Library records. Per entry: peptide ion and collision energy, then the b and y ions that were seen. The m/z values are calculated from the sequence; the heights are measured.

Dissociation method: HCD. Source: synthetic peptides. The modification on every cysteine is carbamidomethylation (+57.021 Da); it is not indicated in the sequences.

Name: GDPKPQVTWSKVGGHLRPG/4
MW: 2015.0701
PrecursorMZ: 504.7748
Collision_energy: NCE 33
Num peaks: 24
173.06 48 b2
173.09 59 y2
290.17 11 y5^2
312.16 8 b6^2
347.19 9 y7^2
396.73 24 y8^2
442.28 26 y4
460.77 32 y9^2
540.30 89 y15^3
579.34 16 y5
583.00 24 y16^3
597.33 63 y11^2
615.35 21 y17^3
623.31 12 b6
636.36 20 y6
647.85 56 y12^2
693.38 100 y7
697.39 45 y13^2
761.42 20 y14^2
792.45 67 y8
809.94 96 y15^2
920.54 12 y9
1007.57 21 y10
1294.70 14 y12

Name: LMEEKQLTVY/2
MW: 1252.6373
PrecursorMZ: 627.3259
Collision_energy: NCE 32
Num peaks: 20
182.08 100 y1
245.13 47 b2
281.15 40 y2
374.17 14 b3
380.19 2 b6^2
382.20 2 y3
436.73 3 b7^2
487.25 10 b8^2
503.22 14 b4
505.26 3 y8^2
623.34 2 y5
631.31 13 b5
751.43 10 y6
759.37 42 b6
872.45 21 b7
880.48 8 y7
973.50 32 b8
1009.52 16 y8
1072.57 6 b9
1140.56 4 y9

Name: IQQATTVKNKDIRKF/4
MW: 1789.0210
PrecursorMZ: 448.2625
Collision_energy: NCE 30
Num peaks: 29
166.09 28 y1
242.15 39 b2
282.19 100 y4^2
294.18 6 y2
339.70 7 y5^2
370.21 7 b3
383.24 2 y9^3
403.75 7 y6^2
416.92 6 y10^3
441.25 2 b4
450.28 11 y3
450.60 15 y11^3
460.77 19 y7^2
474.28 15 y12^3
499.62 11 b13^3
516.97 11 y13^3
524.82 44 y8^2
559.65 6 y14^3
563.37 39 y4
574.35 35 y9^2
614.34 4 b11^2
624.87 48 y10^2
675.40 57 y11^2
678.39 28 y5
710.92 44 y12^2
774.95 4 y13^2
806.49 9 y6
920.53 15 y7
1048.63 4 y8

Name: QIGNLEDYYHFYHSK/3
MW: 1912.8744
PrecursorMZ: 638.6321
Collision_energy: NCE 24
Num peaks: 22
147.11 5 y1
234.14 10 y2
242.15 14 b2
371.20 4 y3
409.70 8 y6^2
491.23 5 y7^2
534.27 6 y4
572.76 19 y8^2
617.28 1 b10^2
630.28 45 y9^2
681.34 10 y5
694.80 62 y10^2
751.34 49 y11^2
808.36 10 y12^2
818.39 12 y6
836.87 100 y13^2
884.39 4 b14^2
893.42 8 y14^2
981.46 5 y7
1144.52 3 y8
1259.55 3 y9
1388.59 1 y10

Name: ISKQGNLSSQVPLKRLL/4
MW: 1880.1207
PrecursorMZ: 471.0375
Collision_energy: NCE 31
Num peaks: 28
201.12 7 b2
314.67 3 b6^2
351.90 1 y9^3
370.26 39 y6^2
401.29 5 y3
419.80 5 y7^2
483.83 3 y8^2
494.29 1 b14^3
514.30 3 b5
518.31 3 y14^3
522.28 2 b10^2
527.34 18 y9^2
529.38 6 y4
561.01 20 y15^3
570.86 52 y10^2
584.02 6 b16^3
590.02 84 y16^3
627.40 13 y11^2
628.34 11 b6
642.47 7 y5
684.42 4 y12^2
712.93 25 y13^2
739.52 100 y6
776.96 28 y14^2
838.59 8 y7
966.65 3 y8
1053.68 2 y9
1140.71 2 y10